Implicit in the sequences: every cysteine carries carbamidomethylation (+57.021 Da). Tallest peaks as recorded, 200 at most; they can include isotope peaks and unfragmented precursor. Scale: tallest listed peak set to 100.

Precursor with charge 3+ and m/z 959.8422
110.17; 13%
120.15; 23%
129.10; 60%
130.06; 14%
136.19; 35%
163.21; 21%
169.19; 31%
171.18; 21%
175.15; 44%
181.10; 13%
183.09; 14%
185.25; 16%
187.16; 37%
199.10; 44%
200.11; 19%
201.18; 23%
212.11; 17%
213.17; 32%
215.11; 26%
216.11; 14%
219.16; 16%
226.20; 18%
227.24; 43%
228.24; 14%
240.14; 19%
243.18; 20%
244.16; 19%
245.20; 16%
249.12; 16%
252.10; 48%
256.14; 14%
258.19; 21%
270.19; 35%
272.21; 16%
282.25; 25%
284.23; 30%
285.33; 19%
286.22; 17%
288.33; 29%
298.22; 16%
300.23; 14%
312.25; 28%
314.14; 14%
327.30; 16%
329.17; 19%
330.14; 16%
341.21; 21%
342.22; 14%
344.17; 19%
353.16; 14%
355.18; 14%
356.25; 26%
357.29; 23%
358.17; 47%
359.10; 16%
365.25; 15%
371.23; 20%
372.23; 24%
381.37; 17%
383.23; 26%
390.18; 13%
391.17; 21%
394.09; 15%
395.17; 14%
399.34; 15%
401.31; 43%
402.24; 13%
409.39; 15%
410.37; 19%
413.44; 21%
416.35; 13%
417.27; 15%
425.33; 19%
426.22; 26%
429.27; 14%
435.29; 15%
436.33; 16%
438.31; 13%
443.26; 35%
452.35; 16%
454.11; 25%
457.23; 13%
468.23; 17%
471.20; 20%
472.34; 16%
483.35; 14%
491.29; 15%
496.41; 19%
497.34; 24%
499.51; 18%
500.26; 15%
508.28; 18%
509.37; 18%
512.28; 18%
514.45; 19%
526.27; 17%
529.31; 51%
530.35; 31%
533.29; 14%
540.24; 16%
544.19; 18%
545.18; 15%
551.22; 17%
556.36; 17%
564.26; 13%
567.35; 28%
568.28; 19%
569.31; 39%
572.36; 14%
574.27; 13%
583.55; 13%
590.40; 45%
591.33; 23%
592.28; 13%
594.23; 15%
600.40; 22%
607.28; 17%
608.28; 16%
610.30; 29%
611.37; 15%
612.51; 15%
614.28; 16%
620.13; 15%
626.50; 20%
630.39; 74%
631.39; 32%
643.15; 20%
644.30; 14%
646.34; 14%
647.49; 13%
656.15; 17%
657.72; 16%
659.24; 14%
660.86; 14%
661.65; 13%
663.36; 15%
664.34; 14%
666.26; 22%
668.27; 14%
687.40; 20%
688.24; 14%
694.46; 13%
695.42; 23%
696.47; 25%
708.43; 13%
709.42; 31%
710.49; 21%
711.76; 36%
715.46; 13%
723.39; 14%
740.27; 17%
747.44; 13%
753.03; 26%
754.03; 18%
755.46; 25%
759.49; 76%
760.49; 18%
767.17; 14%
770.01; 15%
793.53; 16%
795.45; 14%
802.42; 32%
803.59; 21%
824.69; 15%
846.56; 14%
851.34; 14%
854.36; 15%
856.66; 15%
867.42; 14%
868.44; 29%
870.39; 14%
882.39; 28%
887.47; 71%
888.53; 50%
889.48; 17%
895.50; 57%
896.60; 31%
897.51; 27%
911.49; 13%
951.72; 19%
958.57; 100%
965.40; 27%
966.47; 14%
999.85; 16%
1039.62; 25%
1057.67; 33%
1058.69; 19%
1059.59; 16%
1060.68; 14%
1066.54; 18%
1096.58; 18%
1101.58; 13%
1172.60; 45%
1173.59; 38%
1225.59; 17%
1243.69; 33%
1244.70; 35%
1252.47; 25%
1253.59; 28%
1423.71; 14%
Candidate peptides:
1. AEKPAIVGEPEMPATIADVAQETGALLR	near certain
Modifications: none; Formula: C125H209N33O42S; Monoisotopic mass: 2876.4954 Da; Precursor mass error: +3.3 ppm; Matched intensity: 23%; Bond coverage: 17 of 27; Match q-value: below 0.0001; Observed mass: 2876.505 Da; Order not shown by the fragments: A1-K3, G8-E9, P10-I16, V19-A20
Marked peaks:
759.49 → y7+
630.39 → y6+
887.47 → y8+
895.50 → b9+
529.31 → y5+
888.53 → y8+ iso1
1172.60 → y11+
175.15 → y1+
401.31 → y3+
1173.59 → y11+ iso1
270.19 → y2-H2O+
1243.69 → y12+
1057.67 → y10+
631.39 → y6+ iso1
709.42 → b7+
896.60 → b9+ iso1
288.33 → y2+
610.30 → b6+
426.22 → b4+
497.34 → b5+
201.18 → b2+ or y3++
1058.69 → y10+ iso1
329.17 → b3+
512.28 → y5-NH3+
760.49 → y7+ iso1
472.34 → y4+
611.37 → b6+ iso1
183.09 → b2-H2O+
402.24 → y3+ iso1

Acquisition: Sample from Salmonella phage SPN3US. Enzyme used for proteolysis: trypsin. Measurements were performed with Orbitrap Fusion Lumos as the instrument. Expect fragment mass errors of up to 0.5 m/z.